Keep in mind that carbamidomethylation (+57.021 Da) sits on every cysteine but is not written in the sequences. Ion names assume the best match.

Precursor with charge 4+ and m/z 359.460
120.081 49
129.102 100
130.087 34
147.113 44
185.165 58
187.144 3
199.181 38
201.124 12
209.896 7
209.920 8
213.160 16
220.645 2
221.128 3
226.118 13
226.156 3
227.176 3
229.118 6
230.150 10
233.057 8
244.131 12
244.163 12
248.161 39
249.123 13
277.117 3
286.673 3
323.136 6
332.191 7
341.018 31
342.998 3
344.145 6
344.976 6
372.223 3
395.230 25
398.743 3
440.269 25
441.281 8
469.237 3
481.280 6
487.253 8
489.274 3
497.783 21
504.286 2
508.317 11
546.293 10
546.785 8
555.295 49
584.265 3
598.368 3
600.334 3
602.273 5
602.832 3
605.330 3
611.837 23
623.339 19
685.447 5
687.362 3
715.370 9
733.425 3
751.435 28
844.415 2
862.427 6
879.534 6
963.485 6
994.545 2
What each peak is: 120.081 [immonium F] | 129.102 [y1-18] | 130.087 [y1-17] | 147.113 [y1] | 185.165 [a2] | 199.181 [internal II-28] | 201.124 [internal ID-28] | 213.160 [b2] | 221.128 [internal FT-28] | 227.176 [internal II] | 229.118 [internal ID] | 230.150 [y2-18] | 244.131 [internal DK] | 248.161 [y2] | 249.123 [internal FT] | 332.191 [y8^3+] | 344.145 [internal IDD] | 372.223 [internal DKK] | 395.230 [y3] | 440.269 [y7^2+] | 487.253 [internal DDKK] | 489.274 [y8-17^2+] | 497.783 [y8^2+] | 504.286 [internal KDIF] | 508.317 [y4] | 546.293 [y9-18^2+] | 546.785 [y9-17^2+] | 555.295 [y9^2+] | 602.832 [y10-18^2+] | 605.330 [y5-18] | 611.837 [y10^2+] | 623.339 [y5] | 733.425 [y6-18] | 751.435 [y6] | 879.534 [y7]
Top hit: VIIDDKKDIFTK
Reliability: 99%
Mods: none
Chemical formula: C66H111N15O20
Matched intensity: 80%
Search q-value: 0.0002
From protein: D-alanine--D-alanine ligase (ddl, Q18BS9)
Position in protein: 38-49
Taxon: Clostridioides difficile
Neutral mass: 1433.811 Da
Stretches of unproven order: V1-I2

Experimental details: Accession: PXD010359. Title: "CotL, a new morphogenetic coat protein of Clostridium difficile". The sample was taken from Clostridioides difficile 630. Recorded for this sample: strain: 630; material: spores; extract: total spore proteins, urea 8 M. Enzyme: trypsin. Which instrument and fragmentation? Q Exactive HF and HCD.